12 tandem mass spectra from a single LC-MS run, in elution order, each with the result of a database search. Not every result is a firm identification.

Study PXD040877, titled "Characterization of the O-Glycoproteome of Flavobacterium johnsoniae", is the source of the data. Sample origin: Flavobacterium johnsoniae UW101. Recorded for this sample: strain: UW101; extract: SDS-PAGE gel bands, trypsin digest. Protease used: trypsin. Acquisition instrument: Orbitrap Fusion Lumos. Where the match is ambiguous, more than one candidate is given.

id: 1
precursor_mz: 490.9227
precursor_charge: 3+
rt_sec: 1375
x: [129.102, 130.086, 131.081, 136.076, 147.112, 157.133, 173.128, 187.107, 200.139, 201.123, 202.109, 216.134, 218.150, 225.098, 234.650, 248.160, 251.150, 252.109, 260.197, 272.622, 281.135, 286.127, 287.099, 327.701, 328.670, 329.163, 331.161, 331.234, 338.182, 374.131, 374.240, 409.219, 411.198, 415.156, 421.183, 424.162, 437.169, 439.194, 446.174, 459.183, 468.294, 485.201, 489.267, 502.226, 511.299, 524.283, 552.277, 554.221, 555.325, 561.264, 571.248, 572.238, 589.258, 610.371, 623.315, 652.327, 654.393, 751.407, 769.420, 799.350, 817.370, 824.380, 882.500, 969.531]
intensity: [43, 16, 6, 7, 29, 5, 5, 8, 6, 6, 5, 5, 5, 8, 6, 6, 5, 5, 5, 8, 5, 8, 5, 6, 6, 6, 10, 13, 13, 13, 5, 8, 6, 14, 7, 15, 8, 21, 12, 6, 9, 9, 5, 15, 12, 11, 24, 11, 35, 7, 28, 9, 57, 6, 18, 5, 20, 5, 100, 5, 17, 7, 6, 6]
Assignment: KSN[Deamidated]GNSIDVSHLAK
Posterior probability: 95%
Not ruled out: none close
Formula: C61H103N19O23
Calculated monoisotopic mass: 1469.7474 Da
Matched intensity: 68%
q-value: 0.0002
Measured neutral mass: 1469.746 Da
Stretches of unproven order: K1-S2, G4-N5
Explained peaks:
  769.420 y7
  589.258 b6
  129.102 y1-H2O
  555.325 y5
  147.112 y1
  571.248 b6-H2O
  439.194 internal DVSH
  654.393 y6
  817.370 b8
  130.086 y1-NH3
  502.226 b5
  338.182 internal SHL
  331.234 y3
  374.131 internal SN[Deamidated]GN
  331.161 b3
  468.294 y4
  485.201 b5-NH3
  409.219 internal SHLA
  225.098 internal SH
  286.127 b6-H2O++
  187.107 internal VS
  561.264 a6
  882.500 y8
  201.123 y2-NH3
  327.701 y6++
  200.139 y2-H2O
  969.531 y9
  234.650 y4++
  218.150 y2
  751.407 y7-H2O
  287.099 internal N[Deamidated]GN
  216.134 b2
  251.150 internal HL

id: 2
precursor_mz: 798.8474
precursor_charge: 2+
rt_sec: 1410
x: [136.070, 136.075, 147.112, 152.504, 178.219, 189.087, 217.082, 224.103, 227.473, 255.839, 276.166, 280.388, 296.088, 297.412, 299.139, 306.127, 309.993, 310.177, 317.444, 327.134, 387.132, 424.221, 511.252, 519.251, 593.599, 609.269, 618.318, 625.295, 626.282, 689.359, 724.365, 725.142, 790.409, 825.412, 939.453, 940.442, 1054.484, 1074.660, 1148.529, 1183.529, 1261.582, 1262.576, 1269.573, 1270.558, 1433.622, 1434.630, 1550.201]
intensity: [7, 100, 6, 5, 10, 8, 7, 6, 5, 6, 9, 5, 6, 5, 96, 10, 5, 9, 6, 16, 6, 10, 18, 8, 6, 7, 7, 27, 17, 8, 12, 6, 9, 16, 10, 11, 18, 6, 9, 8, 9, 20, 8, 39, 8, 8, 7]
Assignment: YYSENN[Deamidated]TVNSNYK
Posterior probability: 55%
Not ruled out: YYSEN[Deamidated]NTVNSNYK [40%]
Positional isomers that this scan does not fully resolve.
Measured neutral mass: 1595.680 Da
Explained peaks for the leading candidate:
  136.075 Imm-Y
  299.139 a2
  1270.558 y11
  625.295 y5
  1054.484 y9
  511.252 y4
  327.134 b2
  825.412 y7
  724.365 y6
  940.442 y8
  424.221 y3
  310.177 y2
  1434.630 y12 isotope
  1183.529 y10
  189.087 internal SE-CO
  1433.622 y12
  217.082 internal SE
  147.112 y1

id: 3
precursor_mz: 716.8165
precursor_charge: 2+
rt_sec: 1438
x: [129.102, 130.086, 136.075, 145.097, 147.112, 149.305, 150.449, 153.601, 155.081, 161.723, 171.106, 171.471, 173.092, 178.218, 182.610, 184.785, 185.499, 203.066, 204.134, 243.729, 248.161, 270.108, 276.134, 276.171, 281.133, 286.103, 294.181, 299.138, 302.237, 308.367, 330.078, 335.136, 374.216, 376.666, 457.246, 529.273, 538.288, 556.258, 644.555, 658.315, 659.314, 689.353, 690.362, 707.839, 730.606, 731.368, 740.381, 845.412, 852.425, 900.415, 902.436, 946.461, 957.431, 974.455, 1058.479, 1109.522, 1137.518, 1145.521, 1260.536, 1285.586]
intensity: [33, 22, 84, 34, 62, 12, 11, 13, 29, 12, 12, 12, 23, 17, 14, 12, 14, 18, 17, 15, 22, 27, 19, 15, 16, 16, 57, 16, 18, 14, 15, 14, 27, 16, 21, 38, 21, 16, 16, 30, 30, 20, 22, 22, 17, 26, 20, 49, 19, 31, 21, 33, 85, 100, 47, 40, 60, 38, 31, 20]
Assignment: ATDSTGC[Carbamidomethyl]TTE[Methyl]FTK
Posterior probability: 85%
Not ruled out: none close
Formula: C58H93N15O25S
Calculated monoisotopic mass: 1431.6188 Da
Matched intensity: 32%
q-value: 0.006
Measured neutral mass: 1431.618 Da
Stretches of unproven order: A1-T2, E10-F11
Explained peaks:
  957.431 y8
  147.112 y1
  1058.479 y9
  1145.521 y10
  145.097 a2
  129.102 y1-H2O
  1260.536 y11
  900.415 y7
  155.081 b2-H2O
  270.108 b3-H2O
  173.092 b2
  248.161 y2
  130.086 y1-NH3
  538.288 y4
  740.381 y6

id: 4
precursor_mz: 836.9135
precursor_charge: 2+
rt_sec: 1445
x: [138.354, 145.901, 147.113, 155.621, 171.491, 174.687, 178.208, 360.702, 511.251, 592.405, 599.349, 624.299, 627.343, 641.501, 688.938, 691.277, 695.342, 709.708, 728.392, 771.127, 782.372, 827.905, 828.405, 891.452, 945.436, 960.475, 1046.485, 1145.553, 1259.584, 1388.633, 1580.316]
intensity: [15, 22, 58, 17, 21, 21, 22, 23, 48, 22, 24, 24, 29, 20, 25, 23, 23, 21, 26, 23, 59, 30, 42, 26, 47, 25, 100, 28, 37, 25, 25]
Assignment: KGVENVTYSASM[Dioxidation]NLK
Posterior probability: 85%
Not ruled out: none close
Formula: C70H117N19O26S
Calculated monoisotopic mass: 1671.8138 Da
Matched intensity: 68%
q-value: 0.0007
Measured neutral mass: 1671.812 Da
Stretches of unproven order: K1-V3, S11-L14
Explained peaks:
  1046.485 y9
  782.372 y7
  147.113 y1
  511.251 b5-NH3
  945.436 y8
  828.405 p-NH3++
  1259.584 y11
  827.905 p-H2O++
  627.343 b6
  1145.553 y10
  728.392 b7
  891.452 b8
  1388.633 y12
  960.475 b9-H2O
  624.299 y5
  599.349 a6
  695.342 y6

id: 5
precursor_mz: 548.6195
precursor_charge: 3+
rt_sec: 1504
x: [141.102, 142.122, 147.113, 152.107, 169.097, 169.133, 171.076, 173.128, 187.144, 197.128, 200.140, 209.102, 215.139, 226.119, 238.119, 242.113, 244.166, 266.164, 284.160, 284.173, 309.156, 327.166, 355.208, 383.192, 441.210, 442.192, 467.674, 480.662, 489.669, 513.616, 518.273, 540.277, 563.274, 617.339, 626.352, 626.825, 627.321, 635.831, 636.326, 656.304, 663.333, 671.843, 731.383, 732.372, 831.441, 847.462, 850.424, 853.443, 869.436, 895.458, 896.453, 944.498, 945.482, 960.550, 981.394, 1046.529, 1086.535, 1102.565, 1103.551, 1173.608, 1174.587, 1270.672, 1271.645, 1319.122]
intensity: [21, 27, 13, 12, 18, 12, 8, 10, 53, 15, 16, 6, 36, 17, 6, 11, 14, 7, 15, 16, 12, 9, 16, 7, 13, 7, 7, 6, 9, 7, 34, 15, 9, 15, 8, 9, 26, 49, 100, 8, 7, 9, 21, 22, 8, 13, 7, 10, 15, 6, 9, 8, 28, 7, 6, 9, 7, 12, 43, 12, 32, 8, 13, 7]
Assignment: LTSAPAGTNVN[Deamidated]VYAHK
Posterior probability: 90%
Not ruled out: LTSAPAGTN[Deamidated]VNVYAHK [5%]
Positional isomers that this scan does not fully resolve.
Formula: C72H114N20O24
Calculated monoisotopic mass: 1642.8315 Da
Matched intensity: 62%
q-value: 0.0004
Measured neutral mass: 1642.837 Da
Stretches of unproven order: L1-T2
Explained peaks for the leading candidate:
  636.326 y12++
  187.144 a2
  1103.551 y10
  215.139 b2
  518.273 y4
  1174.587 y11
  945.482 y8
  627.321 y12-H2O++
  732.372 y6
  141.102 internal AP-CO
  169.097 internal AP
  226.119 internal PAG
  284.173 y2
  355.208 y3
  284.160 b3-H2O
  197.128 b2-H2O
  617.339 y5
  540.277 internal PAGTNV
  441.210 internal PAGTN
  1271.645 y12
  147.113 y1
  671.843 y13++
  327.166 internal SAPA
  1046.529 y9
  831.441 y7
  266.164 y2-H2O
  663.333 y13-NH3++
  1086.535 y10-NH3
  895.458 b10-NH3
  209.102 internal AH

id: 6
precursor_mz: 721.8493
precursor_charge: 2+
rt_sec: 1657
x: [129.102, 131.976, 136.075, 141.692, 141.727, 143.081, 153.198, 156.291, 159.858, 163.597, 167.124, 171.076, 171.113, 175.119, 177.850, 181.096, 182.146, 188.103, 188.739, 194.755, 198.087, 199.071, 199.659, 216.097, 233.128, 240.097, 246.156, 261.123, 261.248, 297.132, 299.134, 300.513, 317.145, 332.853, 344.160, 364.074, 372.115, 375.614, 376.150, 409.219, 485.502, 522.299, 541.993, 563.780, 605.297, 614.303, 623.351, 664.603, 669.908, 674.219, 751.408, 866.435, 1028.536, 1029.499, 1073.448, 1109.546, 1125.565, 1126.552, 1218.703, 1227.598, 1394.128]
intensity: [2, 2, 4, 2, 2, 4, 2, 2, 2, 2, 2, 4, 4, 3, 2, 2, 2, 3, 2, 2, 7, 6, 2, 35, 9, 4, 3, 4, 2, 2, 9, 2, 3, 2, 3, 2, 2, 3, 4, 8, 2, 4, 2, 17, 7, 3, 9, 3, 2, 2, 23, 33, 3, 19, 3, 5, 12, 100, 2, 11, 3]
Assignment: NTTPYN[Deamidated]QTIYAR
Posterior probability: 99%
Not ruled out: none close
Formula: C63H95N17O22
Calculated monoisotopic mass: 1441.6838 Da
Matched intensity: 76%
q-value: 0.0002
Measured neutral mass: 1441.684 Da
Stretches of unproven order: N1-T2
Explained peaks:
  1126.552 y9
  216.097 b2
  866.435 y7
  751.408 y6
  1029.499 y8
  563.780 y9++
  1227.598 y10
  233.128 internal PY-CO
  299.134 b3-H2O
  623.351 y5
  409.219 y3
  605.297 y10-H2O++
  198.087 b2-H2O
  199.071 b2-NH3
  522.299 y4
  376.150 internal PYN[Deamidated]
  136.075 Imm-Y
  261.123 internal PY
  614.303 y10++
  175.119 y1
  188.103 a2
  246.156 y2
  317.145 b3

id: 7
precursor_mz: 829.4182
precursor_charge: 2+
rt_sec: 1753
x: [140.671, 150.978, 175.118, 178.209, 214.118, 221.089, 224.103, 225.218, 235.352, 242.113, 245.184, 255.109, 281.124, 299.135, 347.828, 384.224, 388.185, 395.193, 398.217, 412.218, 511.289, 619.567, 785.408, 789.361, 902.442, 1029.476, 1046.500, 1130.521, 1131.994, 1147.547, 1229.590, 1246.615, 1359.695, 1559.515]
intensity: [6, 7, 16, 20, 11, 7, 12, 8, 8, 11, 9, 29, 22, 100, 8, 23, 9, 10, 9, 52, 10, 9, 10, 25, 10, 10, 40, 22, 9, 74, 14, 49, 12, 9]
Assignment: [Delta:H(2)C(2)]-NTGLVTGSIYNNNHK
Posterior probability: 90%
Not ruled out: none close
Calculated monoisotopic mass: 1656.8220 Da
Matched intensity: 76%
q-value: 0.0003
Measured neutral mass: 1656.822 Da
Stretches of unproven order: N1-T2, G7-S8, Y10-N12, N13-K15
Explained peaks:
  299.135 b3
  1147.547 y10
  412.218 b4
  1246.615 y11
  1046.500 y9
  789.361 y6
  384.224 a4
  1130.521 y10-NH3
  281.124 b3-H2O
  1229.590 y11-NH3
  1359.695 y12
  224.103 b2-H2O
  214.118 a2
  242.113 b2
  395.193 b4-NH3
  902.442 y7
  511.289 b5
  1029.476 y9-NH3
  398.217 y3

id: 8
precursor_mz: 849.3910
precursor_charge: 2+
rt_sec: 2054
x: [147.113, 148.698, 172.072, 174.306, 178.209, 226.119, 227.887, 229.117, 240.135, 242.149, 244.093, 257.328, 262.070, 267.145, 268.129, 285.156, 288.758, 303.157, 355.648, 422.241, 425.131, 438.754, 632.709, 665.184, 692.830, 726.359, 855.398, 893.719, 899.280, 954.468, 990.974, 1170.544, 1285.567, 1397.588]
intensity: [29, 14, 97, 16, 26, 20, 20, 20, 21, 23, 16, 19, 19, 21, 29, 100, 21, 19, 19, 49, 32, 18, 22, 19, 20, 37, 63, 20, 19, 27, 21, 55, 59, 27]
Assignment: NGLQDSEVEW[Trp->Kynurenin]NFQK
Posterior probability: 85%
Not ruled out: none close
Formula: C73H108N20O27
Calculated monoisotopic mass: 1696.7693 Da
Matched intensity: 60%
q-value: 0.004
Measured neutral mass: 1696.767 Da
Stretches of unproven order: N1-G2, S6-E7, W10-N11, F12-Q13
Explained peaks:
  285.156 b3
  172.072 b2
  855.398 y6
  1285.567 y10
  1170.544 y9
  422.241 y3
  726.359 y5
  147.113 y1
  268.129 b3-NH3
  954.468 y7
  242.149 internal LQ
  267.145 b3-H2O
  229.117 internal EV
  244.093 internal QD

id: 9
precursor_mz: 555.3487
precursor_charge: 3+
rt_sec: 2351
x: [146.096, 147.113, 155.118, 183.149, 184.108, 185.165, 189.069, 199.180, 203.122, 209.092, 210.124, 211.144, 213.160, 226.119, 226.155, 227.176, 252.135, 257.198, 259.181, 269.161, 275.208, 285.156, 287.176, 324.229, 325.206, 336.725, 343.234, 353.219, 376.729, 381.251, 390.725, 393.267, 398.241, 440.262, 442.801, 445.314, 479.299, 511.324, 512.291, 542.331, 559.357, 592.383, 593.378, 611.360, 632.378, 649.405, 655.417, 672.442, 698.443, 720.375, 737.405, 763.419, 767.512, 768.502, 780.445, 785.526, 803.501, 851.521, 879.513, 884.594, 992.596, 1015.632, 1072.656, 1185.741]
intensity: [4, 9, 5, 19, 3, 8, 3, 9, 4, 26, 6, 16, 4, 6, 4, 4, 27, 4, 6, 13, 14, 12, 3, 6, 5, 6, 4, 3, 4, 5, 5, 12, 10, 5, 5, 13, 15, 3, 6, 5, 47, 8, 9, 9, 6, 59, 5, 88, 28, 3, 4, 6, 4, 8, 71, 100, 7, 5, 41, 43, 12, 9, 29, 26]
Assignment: [Delta:H(2)C(2)]-NKPILGMVIINGLKK
Posterior probability: 90%
Not ruled out: none close
Calculated monoisotopic mass: 1663.0219 Da
Matched intensity: 90%
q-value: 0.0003
Measured neutral mass: 1663.024 Da
Stretches of unproven order: N1-K2, P3-I4, G12-L13
Explained peaks:
  785.526 y7
  672.442 y6
  780.445 b7
  649.405 b6
  559.357 y5
  884.594 y8
  879.513 b8
  1072.656 y10
  698.443 y13++
  252.135 b2-NH3
  1185.741 y11
  183.149 internal PI-CO
  211.144 internal PI
  479.299 b4
  275.208 y2
  269.161 b2
  445.314 y4
  393.267 y7++
  992.596 b9
  285.156 internal ING
  398.241 internal IING
  611.360 internal PILGMV
  1015.632 y9
  593.378 y11++
  199.180 internal IL-CO
  147.113 y1
  185.165 internal VI-CO
  592.383 b5
  768.502 y7-NH3
  324.229 internal PIL
  512.291 internal PILGM
  336.725 y6++
  763.419 b7-NH3
  632.378 b6-NH3
  542.331 y5-NH3
  851.521 a8
  325.206 b6++
  442.801 y8++
  440.262 b8++
  381.251 internal PILG
  390.725 b7++
  655.417 y6-NH3
  227.176 internal IL
  257.198 y2-H2O
  213.160 internal VI
  226.155 internal KP
  189.069 internal GM

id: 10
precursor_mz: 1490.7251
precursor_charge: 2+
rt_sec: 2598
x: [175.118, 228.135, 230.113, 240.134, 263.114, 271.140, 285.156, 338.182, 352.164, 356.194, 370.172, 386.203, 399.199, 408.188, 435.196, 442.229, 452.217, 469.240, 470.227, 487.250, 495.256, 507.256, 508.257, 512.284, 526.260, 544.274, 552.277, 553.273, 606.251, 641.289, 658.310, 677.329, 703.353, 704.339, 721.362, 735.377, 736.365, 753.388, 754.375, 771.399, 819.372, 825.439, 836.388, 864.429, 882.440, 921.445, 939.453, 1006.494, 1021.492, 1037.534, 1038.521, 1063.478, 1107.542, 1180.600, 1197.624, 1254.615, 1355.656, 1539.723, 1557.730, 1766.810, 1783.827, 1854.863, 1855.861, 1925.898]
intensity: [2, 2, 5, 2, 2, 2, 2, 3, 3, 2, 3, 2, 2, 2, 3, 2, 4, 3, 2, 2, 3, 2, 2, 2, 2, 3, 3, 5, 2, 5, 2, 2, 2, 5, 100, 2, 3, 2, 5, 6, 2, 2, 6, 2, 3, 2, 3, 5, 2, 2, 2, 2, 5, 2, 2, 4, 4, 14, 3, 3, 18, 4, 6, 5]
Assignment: GTTQVGNIQGVAAPEW[Oxidation]TFTGLDPATNYR
Posterior probability: 90%
Not ruled out: none close
Formula: C131H198N36O44
Calculated monoisotopic mass: 2979.4363 Da
Matched intensity: 85%
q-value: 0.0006
Measured neutral mass: 2979.436 Da
Stretches of unproven order: G1-V5, Q9-V11, P14-E15, G20-L21, P23-A24, T25-N26
Explained peaks:
  721.362 y6
  1783.827 y15
  1539.723 y13-H2O
  771.399 b8
  1855.861 y16 isotope
  836.388 y7
  641.289 b7-NH3
  1107.542 y10
  754.375 b8-NH3
  1925.898 y17
  704.339 y6-NH3
  1006.494 y9
  230.113 internal TQ
  553.273 y4
  1355.656 y12
  1854.863 y16
  1254.615 y11
  370.172 b4-H2O
  338.182 y2
  1766.810 y15-NH3
  469.240 b5-H2O
  544.274 b6
  939.453 b10-NH3
  435.196 y3-NH3
  1557.730 y13
  1197.624 b13
  240.134 internal AAP
  356.194 internal NIQ
  1180.600 b13-NH3
  399.199 internal QVGN
  753.388 b8-H2O
  271.140 internal VGN
  658.310 b7
  175.118 y1
  1038.521 b11-NH3
  285.156 internal QVG
  1037.534 b11-H2O
  487.250 b5
  228.135 internal QV
  386.203 internal TQVG
  526.260 b6-H2O
  703.353 y6-H2O
  470.227 b5-NH3

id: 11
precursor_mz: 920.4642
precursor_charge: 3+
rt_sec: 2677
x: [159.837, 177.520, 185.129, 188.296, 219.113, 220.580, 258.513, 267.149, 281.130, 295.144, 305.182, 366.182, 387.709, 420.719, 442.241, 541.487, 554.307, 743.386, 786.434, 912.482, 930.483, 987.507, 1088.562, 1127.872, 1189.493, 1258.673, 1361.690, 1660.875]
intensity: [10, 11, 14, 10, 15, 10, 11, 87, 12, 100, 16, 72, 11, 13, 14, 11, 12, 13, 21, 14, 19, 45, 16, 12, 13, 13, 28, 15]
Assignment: FFALEGTFTSPTVTTATPFMIH[Carbamidomethyl]TGK
Posterior probability: 20%
Not ruled out: FFALEGTFTSPTVTTATPFM[Carbamidomethyl]IHTGK [15%]
Positional isomers that this scan does not fully resolve.
Measured neutral mass: 2758.371 Da
Explained peaks for the leading candidate:
  295.144 b2
  267.149 a2
  366.182 b3
  987.507 y8
  1361.690 y12
  305.182 y3
  1088.562 y9
  219.113 internal FA
  185.129 internal AL
  743.386 y6

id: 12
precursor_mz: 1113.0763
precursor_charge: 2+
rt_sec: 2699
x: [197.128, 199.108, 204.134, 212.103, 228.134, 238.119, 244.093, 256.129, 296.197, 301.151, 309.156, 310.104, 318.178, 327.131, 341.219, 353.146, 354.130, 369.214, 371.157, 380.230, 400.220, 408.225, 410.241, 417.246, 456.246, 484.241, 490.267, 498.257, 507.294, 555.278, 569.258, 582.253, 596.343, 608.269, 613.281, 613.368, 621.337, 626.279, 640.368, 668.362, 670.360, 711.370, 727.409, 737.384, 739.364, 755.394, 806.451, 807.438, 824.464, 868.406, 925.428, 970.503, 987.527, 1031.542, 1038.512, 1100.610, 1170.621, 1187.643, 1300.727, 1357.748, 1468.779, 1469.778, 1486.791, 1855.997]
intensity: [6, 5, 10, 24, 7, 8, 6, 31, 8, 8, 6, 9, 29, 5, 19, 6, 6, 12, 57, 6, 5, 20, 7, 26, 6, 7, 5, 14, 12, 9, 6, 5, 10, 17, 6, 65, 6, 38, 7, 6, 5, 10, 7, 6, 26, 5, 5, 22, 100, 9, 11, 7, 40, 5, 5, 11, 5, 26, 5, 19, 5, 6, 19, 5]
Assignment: [Delta:H(2)C(2)]-TQDPTGIEGLSLYPNPVVNGK
Posterior probability: 90%
Not ruled out: none close
Calculated monoisotopic mass: 2224.1376 Da
Matched intensity: 88%
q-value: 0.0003
Measured neutral mass: 2224.138 Da
Stretches of unproven order: T1-Q2, P4-T5, P16-V17, G20-K21
Explained peaks:
  824.464 y8
  613.368 y6
  371.157 b3
  987.527 y9
  626.279 b6
  256.129 b2
  318.178 y3
  1187.643 y11
  417.246 y4
  739.364 b7
  212.103 internal PN
  807.438 y8-NH3
  408.225 internal PNPV
  1357.748 y13
  1486.791 y14
  608.269 b6-H2O
  498.257 internal PTGIE
  507.294 internal PNPVV
  369.214 internal PTGI
  925.428 b9
  1100.610 y10
  596.343 y6-NH3
  711.370 a7
  204.134 y2
  555.278 internal PTGIEG
  868.406 b8
  296.197 internal PVV
  301.151 y3-NH3
  238.119 b2-H2O
  410.241 internal NPVV
  727.409 y7
  228.134 a2
  970.503 y9-NH3
  353.146 b3-H2O
  621.337 internal PNPVVN
  569.258 b5
  197.128 internal PV
  1469.778 y14-NH3
  309.156 internal PNP
  244.093 internal QD
  354.130 b3-NH3
  1038.512 b10
  400.220 y4-NH3
  199.108 internal PT
  1300.727 y12
  1170.621 y11-NH3
  1468.779 y14-H2O